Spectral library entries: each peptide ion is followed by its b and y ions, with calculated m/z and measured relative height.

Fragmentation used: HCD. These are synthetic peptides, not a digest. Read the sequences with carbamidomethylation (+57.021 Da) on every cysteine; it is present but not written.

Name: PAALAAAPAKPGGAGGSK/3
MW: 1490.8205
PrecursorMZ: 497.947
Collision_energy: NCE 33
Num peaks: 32
147.113 6 y1
169.097 41 b2
234.145 3 y2
240.134 46 b3
291.166 2 y3
315.664 16 y8^2
348.188 6 y4
353.218 17 b4
379.711 5 y9^2
415.230 2 y10^2
419.225 2 y5
424.255 12 b5
463.756 33 y11^2
476.246 7 y6
495.293 14 b6
499.275 13 y12^2
533.268 18 y7
534.793 7 y13^2
566.330 10 b7
570.312 14 y14^2
626.854 4 y15^2
630.321 100 y8
662.373 12 y16^2
663.382 6 b8
697.891 5 y17^2
734.420 1 b9
758.416 9 y9
829.453 9 y10
926.505 53 y11
997.543 10 y12
1068.580 8 y13
1139.617 4 y14

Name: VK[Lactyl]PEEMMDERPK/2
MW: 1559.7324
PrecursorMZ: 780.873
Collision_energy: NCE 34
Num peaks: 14
147.113 12 y1
244.166 10 y2
300.192 27 b2
400.267 3 y3
529.309 20 y4
631.281 28 y10^2
644.336 4 y5
659.294 3 b10^2
731.339 3 y11^2
775.377 5 y6
906.417 12 y7
1035.460 13 y8
1164.502 9 y9
1261.555 100 y10

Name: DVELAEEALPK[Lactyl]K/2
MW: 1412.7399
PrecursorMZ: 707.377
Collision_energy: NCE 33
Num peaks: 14
147.113 100 y1
215.103 19 b2
344.145 23 b3
347.229 6 y2
444.282 86 y3
457.229 9 b4
557.366 10 y4
628.403 4 y5
657.309 4 b6
757.445 6 y6
886.488 15 y7
957.525 23 y8
1070.609 8 y9
1199.652 5 y10

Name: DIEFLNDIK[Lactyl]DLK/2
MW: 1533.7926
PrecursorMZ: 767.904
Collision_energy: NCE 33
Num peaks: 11
147.113 55 y1
229.118 100 b2
260.197 28 y2
358.161 96 b3
375.224 18 y3
575.340 33 y4
688.424 21 y5
803.451 23 y6
917.494 49 y7
1030.578 48 y8
1177.646 30 y9